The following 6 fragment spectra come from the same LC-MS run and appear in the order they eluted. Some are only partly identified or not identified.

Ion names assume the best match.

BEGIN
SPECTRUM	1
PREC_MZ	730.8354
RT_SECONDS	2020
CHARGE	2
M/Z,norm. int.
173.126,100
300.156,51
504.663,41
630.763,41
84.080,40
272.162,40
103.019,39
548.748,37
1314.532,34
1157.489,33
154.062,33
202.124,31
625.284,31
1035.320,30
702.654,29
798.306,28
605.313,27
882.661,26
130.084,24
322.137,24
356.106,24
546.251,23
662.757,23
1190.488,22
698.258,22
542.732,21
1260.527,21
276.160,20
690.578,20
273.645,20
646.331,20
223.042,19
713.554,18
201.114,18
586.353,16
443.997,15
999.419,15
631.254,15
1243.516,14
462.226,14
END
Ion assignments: no ion series assigned
Potential peptides: unassigned

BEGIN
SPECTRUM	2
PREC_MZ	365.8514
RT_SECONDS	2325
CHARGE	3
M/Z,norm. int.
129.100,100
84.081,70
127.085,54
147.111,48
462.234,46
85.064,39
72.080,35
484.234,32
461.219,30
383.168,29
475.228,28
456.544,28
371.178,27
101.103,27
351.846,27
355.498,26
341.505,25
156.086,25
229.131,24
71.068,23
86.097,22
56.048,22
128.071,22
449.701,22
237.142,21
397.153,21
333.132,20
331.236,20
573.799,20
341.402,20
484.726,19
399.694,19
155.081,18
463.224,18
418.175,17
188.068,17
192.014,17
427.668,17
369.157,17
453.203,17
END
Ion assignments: no ion series assigned
Potential peptides: unknown

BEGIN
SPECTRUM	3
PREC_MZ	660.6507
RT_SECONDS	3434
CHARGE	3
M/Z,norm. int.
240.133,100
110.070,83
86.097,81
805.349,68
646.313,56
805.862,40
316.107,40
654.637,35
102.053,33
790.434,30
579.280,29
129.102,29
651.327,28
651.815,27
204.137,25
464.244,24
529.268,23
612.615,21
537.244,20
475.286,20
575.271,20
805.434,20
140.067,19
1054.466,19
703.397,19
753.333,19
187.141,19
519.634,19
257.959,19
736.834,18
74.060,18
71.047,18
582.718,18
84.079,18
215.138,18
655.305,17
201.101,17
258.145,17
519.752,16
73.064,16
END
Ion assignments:
y1++: 74.060
imm(K-NH3): 84.079
imm(L/I): 86.097
imm(H): 110.070
y1-H2O: 129.102
y2: 204.137
IT internal: 215.138
b2-H2O: 240.133
b2: 258.145
y9++: 464.244
y5: 475.286
y15+++: 537.244
parent-H2O+++: 654.637
y7: 703.397
y14++: 736.834
b13++: 753.333
y8: 790.434
y15++: 805.349
Potential peptides:
- [+43.0058]-TLIHGEDDEHSLDGITGK	0.80

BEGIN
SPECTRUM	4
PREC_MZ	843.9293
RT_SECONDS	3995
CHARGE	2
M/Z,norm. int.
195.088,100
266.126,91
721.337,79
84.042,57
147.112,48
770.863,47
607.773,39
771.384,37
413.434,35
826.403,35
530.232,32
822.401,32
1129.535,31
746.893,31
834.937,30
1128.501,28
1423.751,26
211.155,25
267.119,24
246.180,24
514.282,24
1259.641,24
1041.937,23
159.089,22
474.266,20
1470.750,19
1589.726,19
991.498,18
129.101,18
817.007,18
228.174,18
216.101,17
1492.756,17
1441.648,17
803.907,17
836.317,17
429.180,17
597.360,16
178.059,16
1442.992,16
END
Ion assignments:
y1-H2O: 129.101
y1: 147.112
b2: 195.088
y2: 246.180
b3: 266.126
b4: 429.180
b5: 530.232
b11++: 607.773
b13++: 721.337
y13++: 746.893
b14++: 770.863
parent-H2O++: 834.937
b13: 1441.648
y13: 1492.756
Potential peptides:
- GHAYTSLFIDSQVVK and a sodium ion in place of a proton (+21.982 Da), position not fixed by the fragments	0.90
Protein match: Nitrous-oxide reductase (nosZ, I3R9L6)

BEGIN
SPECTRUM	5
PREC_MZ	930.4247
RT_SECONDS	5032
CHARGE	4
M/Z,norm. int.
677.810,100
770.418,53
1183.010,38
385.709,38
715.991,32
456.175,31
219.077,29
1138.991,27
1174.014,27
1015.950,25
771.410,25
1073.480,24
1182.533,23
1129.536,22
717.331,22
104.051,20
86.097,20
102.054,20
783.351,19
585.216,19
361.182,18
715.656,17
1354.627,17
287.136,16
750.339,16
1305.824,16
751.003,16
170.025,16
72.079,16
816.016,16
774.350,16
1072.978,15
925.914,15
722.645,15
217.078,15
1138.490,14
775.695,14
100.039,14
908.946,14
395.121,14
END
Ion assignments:
imm(V): 72.079
imm(L/I): 86.097
imm(E): 102.054
imm(M): 104.051
y3: 361.182
y8++: 385.709
y14++: 677.810
b18+++: 715.656
b18+++ 13C: 715.991
y8: 770.418
b17++: 1015.950
b18++: 1072.978
b18++ 13C: 1073.480
b19++: 1138.490
b19++ 13C: 1138.991
y14: 1354.627
Potential peptides:
- NVTHN[+0.9840]GC[+57.0215]GHILHDLFWQNMSPEGGDEPAGALADR as its M+2 isotope	0.45
- N[+0.9840]VTHNGC[+57.0215]GHILHDLFWQNMSPEGGDEPAGALADR as its M+2 isotope	0.10

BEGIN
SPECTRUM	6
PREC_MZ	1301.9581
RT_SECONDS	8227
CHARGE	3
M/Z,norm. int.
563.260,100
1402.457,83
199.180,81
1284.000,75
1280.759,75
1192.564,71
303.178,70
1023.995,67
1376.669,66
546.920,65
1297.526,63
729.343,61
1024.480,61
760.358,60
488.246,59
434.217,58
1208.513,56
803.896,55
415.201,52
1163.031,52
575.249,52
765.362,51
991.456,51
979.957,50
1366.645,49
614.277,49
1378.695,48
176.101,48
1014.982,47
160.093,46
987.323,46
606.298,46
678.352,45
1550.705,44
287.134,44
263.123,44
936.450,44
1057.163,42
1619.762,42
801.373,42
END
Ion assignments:
TGQ internal: 287.134
y2: 303.178
b3: 415.201
y3: 434.217
y4: 563.260
b6: 729.343
y15-H2O++: 801.373
y8: 991.456
b19-H2O++: 1023.995
b19-NH3++: 1024.480
y23++: 1192.564
y12: 1376.669
y15: 1619.762
Potential peptides:
- DIWLNSANEAFKEVMGTSAFAAATGQTVEDALEMQR as its M+2 isotope	0.60
- DIWLN[+0.9840]SANEAFKEVMGTSAFAAATGQTVEDALEMQR as its M+1 isotope	0.20
- DIWLNSAN[+0.9840]EAFKEVMGTSAFAAATGQTVEDALEMQR as its M+1 isotope	0.10
A deamidated peptide is hard to tell from a heavier isotope of the unmodified one.
Protein match: Poly(3-hydroxyalkanoate) polymerase subunit PhaE (phaE, I3R9Z3)

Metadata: The specimen is from Haloferax mediterranei ATCC 33500. enzyme=trypsin. Fragmentation | CID.